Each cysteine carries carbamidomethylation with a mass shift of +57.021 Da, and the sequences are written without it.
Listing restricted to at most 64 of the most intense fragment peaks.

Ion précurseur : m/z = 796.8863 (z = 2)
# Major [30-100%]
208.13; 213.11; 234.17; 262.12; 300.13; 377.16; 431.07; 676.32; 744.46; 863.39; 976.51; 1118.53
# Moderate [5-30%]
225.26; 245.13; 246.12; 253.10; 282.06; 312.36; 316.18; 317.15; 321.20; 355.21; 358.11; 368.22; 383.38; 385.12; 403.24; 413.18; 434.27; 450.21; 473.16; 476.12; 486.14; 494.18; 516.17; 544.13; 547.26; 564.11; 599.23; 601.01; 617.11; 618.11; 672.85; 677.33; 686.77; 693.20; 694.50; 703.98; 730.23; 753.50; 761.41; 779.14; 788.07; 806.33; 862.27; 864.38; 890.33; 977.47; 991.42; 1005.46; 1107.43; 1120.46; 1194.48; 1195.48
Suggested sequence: ADPDSMIGIENGFVK [0.99]
Formula: C69H109N17O24S | Monoisotopic mass: 1591.7552 Da | Mass error: +1.8 ppm | Matched intensity: 33% | Backbone bonds with an ion: 10 of 14 | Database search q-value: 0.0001 | Protein: Uncharacterized protein YcdB (ycdB, O34621) | Neutral mass: 1591.758 Da | Residues whose order the peaks leave open: P3-D4, G12-K15
Labelled peaks: 450.21 y(4), 486.14 b(5), 547.26 y(5)-NH3, 564.11 y(5), 599.23 b(6)-H2O, 617.11 b(6), 618.11 b(6) M+1, 693.20 y(6), 703.98 y(13)^2, 730.23 b(7), 761.41 y(14)^2, 788.07 parent-H2O^2, 806.33 y(7), 863.39 y(8), 864.38 y(8) M+1, 976.51 y(9), 977.47 y(9) M+1, 1107.43 y(10), 1194.48 y(11), 1195.48 y(11) M+1

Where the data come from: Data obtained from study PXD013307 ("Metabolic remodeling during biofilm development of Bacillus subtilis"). The sample derives from Bacillus subtilis subsp. subtilis NCIB 3610 = ATCC 6051 = DSM 10. The digestion used trypsin. Ions fragmented via HCD. The fragment scans are low resolution (about ±0.5 m/z).